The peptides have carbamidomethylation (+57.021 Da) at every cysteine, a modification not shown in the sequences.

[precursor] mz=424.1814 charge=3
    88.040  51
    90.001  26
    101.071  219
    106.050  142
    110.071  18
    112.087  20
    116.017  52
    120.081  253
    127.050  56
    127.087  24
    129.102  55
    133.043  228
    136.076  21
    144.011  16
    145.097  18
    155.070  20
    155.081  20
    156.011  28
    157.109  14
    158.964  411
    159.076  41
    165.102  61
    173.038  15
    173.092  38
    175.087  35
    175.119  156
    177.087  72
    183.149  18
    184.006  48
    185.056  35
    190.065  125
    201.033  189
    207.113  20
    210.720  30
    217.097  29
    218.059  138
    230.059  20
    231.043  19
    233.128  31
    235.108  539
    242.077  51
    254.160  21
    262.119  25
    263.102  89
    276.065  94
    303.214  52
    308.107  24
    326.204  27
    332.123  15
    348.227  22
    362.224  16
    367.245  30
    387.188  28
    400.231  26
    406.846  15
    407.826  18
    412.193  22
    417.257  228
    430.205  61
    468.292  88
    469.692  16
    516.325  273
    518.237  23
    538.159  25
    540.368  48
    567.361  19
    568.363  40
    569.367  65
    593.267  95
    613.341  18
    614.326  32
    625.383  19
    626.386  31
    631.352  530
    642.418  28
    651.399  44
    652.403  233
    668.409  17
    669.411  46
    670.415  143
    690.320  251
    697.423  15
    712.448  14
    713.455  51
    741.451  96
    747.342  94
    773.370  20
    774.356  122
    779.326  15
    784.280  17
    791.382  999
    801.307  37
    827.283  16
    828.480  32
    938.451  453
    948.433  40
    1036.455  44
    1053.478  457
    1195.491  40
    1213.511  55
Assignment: GCDFCDVNKR [99%]
Chemical formula: C50H79N17O18S2; Matched intensity: 58%; Backbone bonds with an ion: 9 of 9; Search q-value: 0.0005; Species: Candidatus Nitrosocaldus; Observed mass: 1269.522 Da; Stretches of unproven order: none
Ion assignments:
- 88.040: Imm-D
- 112.087: Imm-R-NH3
- 120.081: Imm-F
- 133.043: Imm-C(cam)
- 157.109: y1-H2O
- 175.119: y1
- 190.065: a2
- 218.059: b2
- 235.108: internal-DF-CO
- 263.102: internal-DF
- 276.065: internal-CD
- 303.214: y2
- 308.107: internal-FC
- 387.188: y6-H2O^2
- 400.231: y3-NH3
- 417.257: y3
- 516.325: y4
- 518.237: y8-H2O^2
- 538.159: internal-DFCD
- 613.341: y5-H2O
- 614.326: y5-NH3
- 631.352: y5
- 773.370: y6-H2O
- 774.356: y6-NH3
- 791.382: y6
- 938.451: y7
- 1036.455: y8-NH3
- 1053.478: y8
- 1195.491: y9-H2O
- 1213.511: y9

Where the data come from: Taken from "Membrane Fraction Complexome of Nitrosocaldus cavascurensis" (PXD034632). Organism(s): Candidatus Nitrosocaldus cavascurensis. Digestion protease: trypsin. Measured on Q Exactive HF. Processing: isotope clusters collapsed and converted to charge 1; other peaks left as measured.